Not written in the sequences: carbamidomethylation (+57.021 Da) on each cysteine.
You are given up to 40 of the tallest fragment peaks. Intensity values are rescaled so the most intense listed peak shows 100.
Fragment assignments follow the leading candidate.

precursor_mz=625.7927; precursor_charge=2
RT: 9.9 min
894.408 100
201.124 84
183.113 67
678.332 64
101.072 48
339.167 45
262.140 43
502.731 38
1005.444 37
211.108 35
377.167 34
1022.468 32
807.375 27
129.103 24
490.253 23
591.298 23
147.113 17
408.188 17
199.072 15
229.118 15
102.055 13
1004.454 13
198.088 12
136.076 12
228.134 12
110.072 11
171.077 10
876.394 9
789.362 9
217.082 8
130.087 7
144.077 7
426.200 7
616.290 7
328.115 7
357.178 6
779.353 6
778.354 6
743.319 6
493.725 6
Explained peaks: 101.07 imm(Q); 102.06 a1+; 129.10 y1-H2O+; 130.09 y1-NH3+; 147.11 y1+; 199.07 int(SE-H2O); 201.12 a2+; 211.11 b2-H2O+; 217.08 int(SE); 228.13 int(VQ); 229.12 b2+; 262.14 y2+; 339.17 b3-H2O+; 357.18 b3+; 377.17 y3+; 426.20 b4-H2O+; 490.25 y4+; 502.73 y9-H2O++; 591.30 y5+; 678.33 y6+; 743.32 b7-H2O+; 789.36 y7-H2O+; 807.38 y7+; 876.39 y8-H2O+; 894.41 y8+; 1004.45 y9-H2O+; 1005.44 y9-NH3+; 1022.47 y9+
Suggested sequence: EVQSESTLDDK, 99%
Modifications: none; Chemical formula: C50H83N13O24; Precursor error: +2.8 ppm; Intensity explained: 83%; Cleavages seen: 9 of 10; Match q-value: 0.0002; Source protein: Gametocyte surface protein P230 (PFS230, P68874); Residues: 1275-1285; Precursor neutral mass: 1249.571 Da; Order not fixed by the main ion series: E1-V2

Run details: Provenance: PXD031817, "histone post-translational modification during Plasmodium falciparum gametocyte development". Organism of origin: Plasmodium falciparum 3D7. Conditions of this sample: strain: 3D7; material: gametocytes; extract: acid-extracted histones, in-gel digest. Digestion was done with trypsin. Measured on Q Exactive Plus.